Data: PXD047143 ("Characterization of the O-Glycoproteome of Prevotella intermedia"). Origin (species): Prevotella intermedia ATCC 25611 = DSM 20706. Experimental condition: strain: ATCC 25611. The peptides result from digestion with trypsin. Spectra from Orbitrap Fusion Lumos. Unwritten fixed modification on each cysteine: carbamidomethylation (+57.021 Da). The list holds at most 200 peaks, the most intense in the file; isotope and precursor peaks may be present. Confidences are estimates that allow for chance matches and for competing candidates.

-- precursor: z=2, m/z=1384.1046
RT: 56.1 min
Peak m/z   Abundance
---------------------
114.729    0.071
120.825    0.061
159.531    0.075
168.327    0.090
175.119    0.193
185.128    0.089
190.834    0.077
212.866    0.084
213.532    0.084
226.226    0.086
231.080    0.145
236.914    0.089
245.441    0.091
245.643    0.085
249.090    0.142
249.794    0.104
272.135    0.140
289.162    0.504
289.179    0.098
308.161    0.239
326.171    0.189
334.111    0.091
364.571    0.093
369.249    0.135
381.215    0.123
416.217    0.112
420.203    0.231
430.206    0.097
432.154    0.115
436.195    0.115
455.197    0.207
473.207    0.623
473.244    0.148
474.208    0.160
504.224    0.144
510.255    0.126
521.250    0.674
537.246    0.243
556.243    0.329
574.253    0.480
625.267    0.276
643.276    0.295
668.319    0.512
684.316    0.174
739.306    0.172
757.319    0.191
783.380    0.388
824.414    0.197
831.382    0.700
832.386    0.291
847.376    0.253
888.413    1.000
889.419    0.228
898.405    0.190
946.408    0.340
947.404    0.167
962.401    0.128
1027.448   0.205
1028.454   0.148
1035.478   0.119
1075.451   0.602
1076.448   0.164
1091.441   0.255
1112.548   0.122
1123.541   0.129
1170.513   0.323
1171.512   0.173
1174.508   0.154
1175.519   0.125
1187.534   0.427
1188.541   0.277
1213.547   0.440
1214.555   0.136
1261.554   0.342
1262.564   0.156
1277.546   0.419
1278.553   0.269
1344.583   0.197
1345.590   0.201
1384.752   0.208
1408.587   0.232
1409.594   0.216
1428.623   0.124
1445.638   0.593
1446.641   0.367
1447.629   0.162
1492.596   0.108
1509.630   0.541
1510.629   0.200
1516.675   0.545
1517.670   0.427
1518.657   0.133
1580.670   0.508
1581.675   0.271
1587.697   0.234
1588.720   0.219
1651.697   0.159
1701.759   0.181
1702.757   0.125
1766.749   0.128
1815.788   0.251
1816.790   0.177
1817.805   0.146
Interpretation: (pyro)-QTIM(ox)TSNLNNAATM(ox)SVEDYFTMNR
Confidence: 98%
PTMs: cyclisation to pyroglutamate on the N-terminus, oxidation on M4 and oxidation on M14
Formula: C114H179N31O43S3
Theoretical neutral mass: 2766.1935 Da
Precursor error: +0.4 ppm
Bonds covered: 17 of 23
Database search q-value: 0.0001
Order not fixed by the main ion series: Q1-I3, S6-L8, S15-V16
Ions assigned: 175.119 -> y1; 231.080 -> internal M(ox)T-H2O; 249.090 -> internal M(ox)T; 272.135 -> y2-NH3; 289.162 -> y2; 308.161 -> b3-H2O; 326.171 -> b3; 416.217 -> internal TSNL; 420.203 -> y3; 455.197 -> b4-H2O; 473.207 -> b4; 474.208 -> b4 13C; 504.224 -> y4-NH3; 510.255 -> b5-CH4SO; 521.250 -> y4; 556.243 -> b5-H2O; 574.253 -> b5; 643.276 -> b6-H2O; 668.319 -> y5; 757.319 -> b7-H2O; 824.414 -> b8-CH4SO; 831.382 -> y6; 832.386 -> y6 13C; 888.413 -> b8; 889.419 -> b8 13C; 946.408 -> y7; 947.404 -> y7 13C; 1075.451 -> y8; 1076.448 -> y8 13C; 1123.541 -> b11-CH4SO; 1170.513 -> b11-NH3; 1171.512 -> b11-NH3 13C; 1187.534 -> b11; 1188.541 -> b11 13C; 1261.554 -> y10; 1262.564 -> y10 13C; 1344.583 -> y11-CH4SO; 1345.590 -> y11-CH4SO 13C; 1408.587 -> y11; 1409.594 -> y11 13C; 1445.638 -> y12-CH4SO; 1446.641 -> y12-CH4SO 13C; 1492.596 -> y12-NH3; 1509.630 -> y12; 1510.629 -> y12 13C; 1516.675 -> y13-CH4SO; 1517.670 -> y13-CH4SO 13C; 1580.670 -> y13; 1581.675 -> y13 13C; 1651.697 -> y14; 1701.759 -> y15-CH4SO; 1702.757 -> y15-CH4SO 13C; 1815.788 -> y16-CH4SO; 1816.790 -> y16-CH4SO 13C; 1817.805 -> y16-CH4SO 13C2